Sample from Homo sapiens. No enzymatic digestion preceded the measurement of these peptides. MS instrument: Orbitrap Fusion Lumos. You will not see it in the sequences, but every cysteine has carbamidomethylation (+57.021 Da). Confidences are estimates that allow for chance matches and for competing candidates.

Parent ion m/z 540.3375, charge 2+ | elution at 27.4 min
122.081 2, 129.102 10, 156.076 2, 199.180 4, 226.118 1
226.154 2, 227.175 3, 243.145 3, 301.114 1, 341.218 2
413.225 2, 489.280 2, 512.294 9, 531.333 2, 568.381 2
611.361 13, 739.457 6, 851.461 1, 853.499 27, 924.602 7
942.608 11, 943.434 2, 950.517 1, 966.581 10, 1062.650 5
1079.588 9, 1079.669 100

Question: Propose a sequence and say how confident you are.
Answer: ILNKVVTRH [99%]

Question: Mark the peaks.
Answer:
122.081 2 none, 129.102 10 none, 156.076 2 y1, 199.180 4 a2, 226.118 1 none
226.154 2 b4-H2O++, 227.175 3 b2, 243.145 3 none, 301.114 1 none, 341.218 2 b3
413.225 2 y3, 489.280 2 none, 512.294 9 y4, 531.333 2 prec-H2O++, 568.381 2 b5
611.361 13 y5, 739.457 6 y6, 851.461 1 none, 853.499 27 y7, 924.602 7 b8
942.608 11 none, 943.434 2 none, 950.517 1 none, 966.581 10 y8, 1062.650 5 none
1079.588 9 none, 1079.669 100 prec

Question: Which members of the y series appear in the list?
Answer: y1, y3, y4, y5, y6, y7 and y8.